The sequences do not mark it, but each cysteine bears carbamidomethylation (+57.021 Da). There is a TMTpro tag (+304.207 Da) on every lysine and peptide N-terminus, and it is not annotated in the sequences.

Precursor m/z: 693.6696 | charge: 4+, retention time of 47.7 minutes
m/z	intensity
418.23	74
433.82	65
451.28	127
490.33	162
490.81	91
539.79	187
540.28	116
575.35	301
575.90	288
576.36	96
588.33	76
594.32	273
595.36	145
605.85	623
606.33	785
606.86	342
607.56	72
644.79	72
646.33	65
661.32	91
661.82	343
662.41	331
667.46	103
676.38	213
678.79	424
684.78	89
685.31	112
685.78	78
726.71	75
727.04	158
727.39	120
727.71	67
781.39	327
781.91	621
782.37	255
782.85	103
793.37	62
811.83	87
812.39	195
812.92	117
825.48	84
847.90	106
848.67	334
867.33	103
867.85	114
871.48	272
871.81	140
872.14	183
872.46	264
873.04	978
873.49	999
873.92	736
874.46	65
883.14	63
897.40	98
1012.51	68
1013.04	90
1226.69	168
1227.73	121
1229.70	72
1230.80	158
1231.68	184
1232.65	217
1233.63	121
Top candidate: EKIVAPISDSPKPPPQR
Probability correct: 95%
Elemental formula: C107[13C]21H214N26[15N]6O34
Share of listed intensity explained: 30%
Bonds covered: 8 of 16
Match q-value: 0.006
Source protein: 6-phosphogluconolactonase (PGLS, O95336)
Position in protein: 169-185
Observed mass: 2770.649 Da
Order not shown by the fragments: E1-K2, P6-D9, P13-R17
Interpreted peaks:
418.23	74	?
433.82	65	b2^2
451.28	127	?
490.33	162	b3^2
490.81	91	?
539.79	187	b4^2
540.28	116	?
575.35	301	b5^2
575.90	288	?
576.36	96	?
588.33	76	?
594.32	273	y5
595.36	145	?
605.85	623	?
606.33	785	y8^2
606.86	342	?
607.56	72	?
644.79	72	?
646.33	65	?
661.32	91	?
661.82	343	?
662.41	331	?
667.46	103	?
676.38	213	?
678.79	424	?
684.78	89	?
685.31	112	?
685.78	78	?
726.71	75	?
727.04	158	b12^3
727.39	120	?
727.71	67	?
781.39	327	?
781.91	621	b9^2
782.37	255	?
782.85	103	?
793.37	62	?
811.83	87	?
812.39	195	y12^2
812.92	117	?
825.48	84	b10^2
847.90	106	y13^2
848.67	334	?
867.33	103	?
867.85	114	?
871.48	272	?
871.81	140	?
872.14	183	?
872.46	264	?
873.04	978	?
873.49	999	b11^2
873.92	736	?
874.46	65	?
883.14	63	?
897.40	98	y14^2
1012.51	68	?
1013.04	90	?
1226.69	168	?
1227.73	121	?
1229.70	72	b6-17
1230.80	158	?
1231.68	184	?
1232.65	217	?
1233.63	121	?

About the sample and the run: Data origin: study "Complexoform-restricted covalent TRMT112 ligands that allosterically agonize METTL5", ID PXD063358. Sampled organism(s): Homo sapiens. Conditions of this sample: strain: Ramos; material: cells; extract: streptavidin enrichment of probe-labelled proteins (protein-directed ABPP); method: TMT multiplex, MS3, Orbitrap; multiplexed conditions: DMSO or competitors FWG-1A, FWG-1B, FWG-2A, FWG-2B (50 µM, 3 h) followed by alkyne probes FWG-3A, FWG-3B, FWG-4A, FWG-4B (10 µM, 1 h); fraction: 08. Proteins were proteolysed with trypsin. Precursor fragmentation: CID. MS2 resolution: low (0.5 m/z tolerance).